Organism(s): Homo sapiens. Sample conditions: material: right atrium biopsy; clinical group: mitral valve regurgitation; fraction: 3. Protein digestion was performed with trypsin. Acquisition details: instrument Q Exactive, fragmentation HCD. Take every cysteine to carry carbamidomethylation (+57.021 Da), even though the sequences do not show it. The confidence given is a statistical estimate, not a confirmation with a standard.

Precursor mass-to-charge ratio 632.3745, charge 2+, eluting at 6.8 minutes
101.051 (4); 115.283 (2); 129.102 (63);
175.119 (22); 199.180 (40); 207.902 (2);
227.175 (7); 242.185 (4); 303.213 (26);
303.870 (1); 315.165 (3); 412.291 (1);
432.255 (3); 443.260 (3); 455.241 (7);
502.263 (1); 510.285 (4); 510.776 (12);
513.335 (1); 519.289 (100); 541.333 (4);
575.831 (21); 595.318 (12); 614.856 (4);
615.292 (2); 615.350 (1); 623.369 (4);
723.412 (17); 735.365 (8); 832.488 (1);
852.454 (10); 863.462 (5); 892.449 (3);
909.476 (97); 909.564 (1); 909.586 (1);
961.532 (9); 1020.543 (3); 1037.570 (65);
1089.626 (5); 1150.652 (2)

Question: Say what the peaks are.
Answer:
mz,ion
175.119,y1
432.255,y4
595.318,y5
723.412,y6
1037.570,y10
519.289,y10 2+
1150.652,y11
575.831,y11 2+
227.175,b2
541.333,b6
832.488,b8
1089.626,b11
1020.543,y10-NH3
510.285,y10-H2O 2+
510.776,y10-NH3 2+
199.180,a2
513.335,a6
623.369,parent-H2O 2+
315.165,GVGT internal

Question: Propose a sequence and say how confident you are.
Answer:
* LLGVGTKYLGSR (confident, 99%)